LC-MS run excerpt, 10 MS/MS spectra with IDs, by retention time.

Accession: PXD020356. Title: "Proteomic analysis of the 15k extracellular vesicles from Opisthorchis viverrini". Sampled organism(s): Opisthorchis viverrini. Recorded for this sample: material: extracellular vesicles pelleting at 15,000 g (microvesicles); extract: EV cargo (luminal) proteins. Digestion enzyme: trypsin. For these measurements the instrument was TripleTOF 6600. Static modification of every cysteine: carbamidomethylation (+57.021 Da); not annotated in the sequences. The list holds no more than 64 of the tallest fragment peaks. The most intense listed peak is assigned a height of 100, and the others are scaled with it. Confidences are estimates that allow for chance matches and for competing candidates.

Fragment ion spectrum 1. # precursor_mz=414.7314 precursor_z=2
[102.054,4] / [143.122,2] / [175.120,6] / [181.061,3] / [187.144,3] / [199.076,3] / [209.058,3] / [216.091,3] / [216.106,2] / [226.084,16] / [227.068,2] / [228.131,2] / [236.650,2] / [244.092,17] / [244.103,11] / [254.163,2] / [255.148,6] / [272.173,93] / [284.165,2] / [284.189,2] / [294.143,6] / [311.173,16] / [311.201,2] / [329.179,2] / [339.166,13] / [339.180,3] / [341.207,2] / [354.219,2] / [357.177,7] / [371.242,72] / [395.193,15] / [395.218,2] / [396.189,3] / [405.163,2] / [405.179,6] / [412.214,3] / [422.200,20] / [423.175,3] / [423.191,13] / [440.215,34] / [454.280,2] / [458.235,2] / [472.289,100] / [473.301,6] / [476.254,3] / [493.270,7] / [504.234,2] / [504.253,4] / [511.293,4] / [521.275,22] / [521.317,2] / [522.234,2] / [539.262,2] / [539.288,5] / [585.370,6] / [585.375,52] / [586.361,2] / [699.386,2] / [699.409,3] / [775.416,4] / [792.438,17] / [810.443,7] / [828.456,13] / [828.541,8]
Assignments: 102.05 a1 | 175.12 y1 | 226.08 b2-H2O | 227.07 b2-NH3 | 228.13 y4-NH3 2+ | 236.65 y4 2+ | 244.09 b2 | 254.16 y2-H2O | 255.15 y2-NH3 | 272.17 y2 | 284.19 y5-H2O 2+ | 329.18 a3 | 339.17 b3-H2O | 341.21 y6-H2O 2+ | 354.22 y3-NH3 | 357.18 b3 | 371.24 y3 | 440.22 b4-H2O | 454.28 y4-H2O | 472.29 y4 | 539.29 b5-H2O | 585.37 y5 | 699.41 y6 | 828.46 precursor
Best candidate: ENLTVPR [confident]

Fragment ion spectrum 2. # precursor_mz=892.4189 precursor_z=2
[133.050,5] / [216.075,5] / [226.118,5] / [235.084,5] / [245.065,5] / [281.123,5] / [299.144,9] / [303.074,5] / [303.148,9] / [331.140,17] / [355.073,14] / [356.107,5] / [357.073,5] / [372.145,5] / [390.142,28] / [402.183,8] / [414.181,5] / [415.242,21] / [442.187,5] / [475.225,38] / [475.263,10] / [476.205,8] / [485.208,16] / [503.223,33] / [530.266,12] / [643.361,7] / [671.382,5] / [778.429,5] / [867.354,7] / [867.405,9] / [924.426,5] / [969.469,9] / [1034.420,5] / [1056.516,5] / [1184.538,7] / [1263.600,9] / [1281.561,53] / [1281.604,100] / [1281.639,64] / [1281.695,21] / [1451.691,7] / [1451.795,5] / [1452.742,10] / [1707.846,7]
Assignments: 331.14 internal CGI | 390.14 b4 | 485.21 b5-H2O | 503.22 b5 | 530.27 y5 | 969.47 y8 | 1056.52 y9 | 1184.54 y10 | 1263.60 y11-H2O | 1281.60 y11 | 1451.69 y13
Best candidate: ATCGIPQSYYIDGPNK [fairly confident]

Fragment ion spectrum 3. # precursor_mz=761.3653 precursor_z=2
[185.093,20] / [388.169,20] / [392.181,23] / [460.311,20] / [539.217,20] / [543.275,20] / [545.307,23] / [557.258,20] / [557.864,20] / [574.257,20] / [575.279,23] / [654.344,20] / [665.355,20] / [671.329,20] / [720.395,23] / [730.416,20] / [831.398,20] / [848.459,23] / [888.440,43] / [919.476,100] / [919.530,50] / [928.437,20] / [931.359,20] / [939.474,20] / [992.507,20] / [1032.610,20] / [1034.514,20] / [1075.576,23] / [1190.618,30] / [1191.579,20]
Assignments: 720.40 y6 | 848.46 y7 | 919.48 y8 | 931.36 b9-H2O | 1075.58 y10 | 1190.62 y11
Best candidate: EMADGVAQM(+15.99)IAIEK [fairly confident]

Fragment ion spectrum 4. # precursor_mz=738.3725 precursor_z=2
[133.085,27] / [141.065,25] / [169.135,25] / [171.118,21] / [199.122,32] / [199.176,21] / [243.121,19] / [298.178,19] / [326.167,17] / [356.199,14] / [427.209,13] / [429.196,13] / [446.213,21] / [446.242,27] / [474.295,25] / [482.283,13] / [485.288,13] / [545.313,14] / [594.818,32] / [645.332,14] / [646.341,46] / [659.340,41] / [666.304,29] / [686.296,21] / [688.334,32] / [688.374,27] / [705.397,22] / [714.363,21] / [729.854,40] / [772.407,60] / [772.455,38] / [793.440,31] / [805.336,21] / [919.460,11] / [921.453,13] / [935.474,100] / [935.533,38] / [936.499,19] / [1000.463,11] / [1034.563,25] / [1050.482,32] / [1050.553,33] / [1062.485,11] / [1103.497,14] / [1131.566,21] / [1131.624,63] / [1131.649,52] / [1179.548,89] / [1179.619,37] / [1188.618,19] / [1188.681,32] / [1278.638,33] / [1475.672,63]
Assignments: 141.07 b2-H2O | 446.24 y4 | 545.31 y5 | 594.82 y11 2+ | 659.34 y6 | 729.85 precursor-NH3 2+ | 1034.56 y9 | 1131.62 y10 | 1188.62 y11
Best candidate: ASEGPVYLNVGVDR [fairly confident]

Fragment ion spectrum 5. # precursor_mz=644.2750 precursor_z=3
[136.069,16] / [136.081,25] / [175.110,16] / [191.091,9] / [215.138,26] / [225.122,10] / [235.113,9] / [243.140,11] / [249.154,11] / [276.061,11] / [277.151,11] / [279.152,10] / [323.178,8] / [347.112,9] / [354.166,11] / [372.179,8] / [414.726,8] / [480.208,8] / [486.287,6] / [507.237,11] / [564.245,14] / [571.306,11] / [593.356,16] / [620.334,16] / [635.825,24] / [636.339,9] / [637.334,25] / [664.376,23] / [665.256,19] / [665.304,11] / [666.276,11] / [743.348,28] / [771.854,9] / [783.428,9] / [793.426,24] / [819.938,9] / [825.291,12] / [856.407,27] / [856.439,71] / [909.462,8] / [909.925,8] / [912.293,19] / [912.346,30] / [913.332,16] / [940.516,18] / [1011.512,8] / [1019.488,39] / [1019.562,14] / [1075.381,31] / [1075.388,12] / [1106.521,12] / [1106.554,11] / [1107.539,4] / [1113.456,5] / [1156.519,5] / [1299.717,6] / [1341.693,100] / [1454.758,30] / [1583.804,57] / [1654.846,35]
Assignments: 277.15 b4-H2O 2+ | 372.18 b6 2+ | 571.31 b4 | 665.26 y5 | 743.35 b6 | 825.29 y6 | 856.44 b7 | 912.35 y7 | 1019.49 b8 | 1075.39 y8 | 1106.52 b9
Best candidate: RDWIDGLYSCTNDCR [fairly confident]

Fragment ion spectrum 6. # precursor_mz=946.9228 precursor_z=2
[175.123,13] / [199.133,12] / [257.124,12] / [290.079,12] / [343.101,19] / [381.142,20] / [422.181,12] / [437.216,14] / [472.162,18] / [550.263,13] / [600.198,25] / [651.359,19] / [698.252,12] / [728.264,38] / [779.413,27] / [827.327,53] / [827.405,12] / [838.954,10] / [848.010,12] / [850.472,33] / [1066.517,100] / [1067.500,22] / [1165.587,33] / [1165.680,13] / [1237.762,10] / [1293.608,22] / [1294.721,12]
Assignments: 257.12 internal QQ | 290.08 internal CE | 343.10 b3 | 437.22 y3 | 600.20 b5 | 651.36 y5 | 728.26 b6 | 779.41 y6 | 827.33 b7 | 1066.52 y9 | 1165.59 y10
Best candidate: (-17.03)-QACEQQVSEAQTLFDR [fairly confident]

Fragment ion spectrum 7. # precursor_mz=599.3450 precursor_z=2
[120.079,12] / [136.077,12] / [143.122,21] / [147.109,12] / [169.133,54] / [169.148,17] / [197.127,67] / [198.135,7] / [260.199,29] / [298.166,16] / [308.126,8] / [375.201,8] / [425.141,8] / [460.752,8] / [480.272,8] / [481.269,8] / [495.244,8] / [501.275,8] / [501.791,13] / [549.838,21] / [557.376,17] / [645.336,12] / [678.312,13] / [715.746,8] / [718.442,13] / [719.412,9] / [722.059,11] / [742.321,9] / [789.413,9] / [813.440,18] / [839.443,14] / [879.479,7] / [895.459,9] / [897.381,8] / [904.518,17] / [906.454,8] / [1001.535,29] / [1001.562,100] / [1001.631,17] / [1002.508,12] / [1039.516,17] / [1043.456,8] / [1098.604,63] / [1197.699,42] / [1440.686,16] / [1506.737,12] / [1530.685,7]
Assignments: 120.08 immonium F | 169.13 a2 | 197.13 b2 | 260.20 y2 | 904.52 y8 | 1001.56 y9 | 1098.60 y10
Best candidate: VPPSVPVFDLK [fairly confident]

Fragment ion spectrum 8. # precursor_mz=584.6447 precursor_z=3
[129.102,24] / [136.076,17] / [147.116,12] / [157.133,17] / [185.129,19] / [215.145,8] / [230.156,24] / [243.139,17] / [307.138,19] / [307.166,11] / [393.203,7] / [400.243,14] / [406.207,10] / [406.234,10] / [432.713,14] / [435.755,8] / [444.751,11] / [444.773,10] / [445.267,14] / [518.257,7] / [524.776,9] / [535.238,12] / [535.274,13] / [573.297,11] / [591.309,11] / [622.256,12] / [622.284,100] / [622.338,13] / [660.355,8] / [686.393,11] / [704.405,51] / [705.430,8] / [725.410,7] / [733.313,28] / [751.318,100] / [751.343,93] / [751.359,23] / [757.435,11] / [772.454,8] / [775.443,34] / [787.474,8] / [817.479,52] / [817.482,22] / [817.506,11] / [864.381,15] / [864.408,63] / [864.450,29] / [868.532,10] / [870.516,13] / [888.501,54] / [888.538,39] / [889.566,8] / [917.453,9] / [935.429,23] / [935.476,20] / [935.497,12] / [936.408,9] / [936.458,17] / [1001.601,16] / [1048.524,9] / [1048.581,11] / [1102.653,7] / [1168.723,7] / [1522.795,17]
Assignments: 129.10 y1-H2O | 136.08 immonium Y | 157.13 internal LA-CO | 185.13 internal LA | 307.14 y2 | 400.24 b7-H2O 2+ | 406.21 y3 | 432.71 y7 2+ | 435.76 b8-H2O 2+ | 524.78 y9 2+ | 573.30 b5-H2O | 591.31 b5 | 622.28 y5 | 686.39 b6-H2O | 704.41 b6 | 733.31 y6-H2O | 751.32 y6 | 817.48 b7 | 864.41 y7 | 870.52 b8-H2O | 917.45 y8-H2O | 1001.60 b9 | 1048.52 y9 | 1522.80 y13
Best candidate: TKYPTLLALESEVCK [confident]

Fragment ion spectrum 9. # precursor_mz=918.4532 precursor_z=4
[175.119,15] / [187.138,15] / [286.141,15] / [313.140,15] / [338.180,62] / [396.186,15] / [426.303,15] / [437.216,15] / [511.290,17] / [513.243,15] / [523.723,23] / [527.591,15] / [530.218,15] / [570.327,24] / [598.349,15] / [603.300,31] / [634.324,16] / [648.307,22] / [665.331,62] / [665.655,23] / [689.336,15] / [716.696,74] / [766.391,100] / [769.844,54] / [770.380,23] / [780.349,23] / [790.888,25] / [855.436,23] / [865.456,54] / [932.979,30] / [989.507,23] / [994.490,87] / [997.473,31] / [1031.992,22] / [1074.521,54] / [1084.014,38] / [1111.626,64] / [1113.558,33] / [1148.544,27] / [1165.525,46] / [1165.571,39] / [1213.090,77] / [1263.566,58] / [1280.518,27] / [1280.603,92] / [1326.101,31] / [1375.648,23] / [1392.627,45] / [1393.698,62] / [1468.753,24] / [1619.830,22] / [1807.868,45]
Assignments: 175.12 y1 | 338.18 y2 | 513.24 internal FVHE | 527.59 b15 3+ | 603.30 b17 3+ | 648.31 y5-NH3 | 665.33 y5 | 766.39 y6 | 790.89 b15 2+ | 865.46 y7 | 932.98 b18 2+ | 994.49 y8 | 997.47 b19 2+ | 1074.52 b21-H2O 2+ | 1148.54 y10-NH3 | 1165.57 y10 | 1375.65 y12-NH3 | 1807.87 b17
Best candidate: HGGQPGFVHEIGHNLQVGEATLLNGNEVTNNVYR [fairly confident]

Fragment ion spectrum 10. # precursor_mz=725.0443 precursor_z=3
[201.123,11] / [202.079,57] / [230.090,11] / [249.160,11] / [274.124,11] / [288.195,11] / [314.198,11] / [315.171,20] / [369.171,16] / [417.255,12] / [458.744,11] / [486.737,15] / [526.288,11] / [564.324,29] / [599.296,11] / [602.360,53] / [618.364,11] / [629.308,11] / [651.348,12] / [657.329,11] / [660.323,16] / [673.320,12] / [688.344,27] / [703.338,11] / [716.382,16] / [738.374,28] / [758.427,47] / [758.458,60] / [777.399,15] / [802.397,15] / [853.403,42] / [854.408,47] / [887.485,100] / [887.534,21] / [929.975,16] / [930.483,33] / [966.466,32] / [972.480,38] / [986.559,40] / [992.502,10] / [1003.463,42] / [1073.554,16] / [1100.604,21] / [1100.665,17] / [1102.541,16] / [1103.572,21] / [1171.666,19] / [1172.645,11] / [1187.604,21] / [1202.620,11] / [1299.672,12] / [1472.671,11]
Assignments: 202.08 b2 | 315.17 b3 | 602.36 y5 | 758.46 y7 | 887.49 y8 | 929.98 y17 2+ | 930.48 y17 2+ 13C | 986.56 y9 | 1100.60 y10 | 1171.67 y11
Best candidate: SNIPM(+15.99)TTLQANVEGVTNVLR [fairly confident]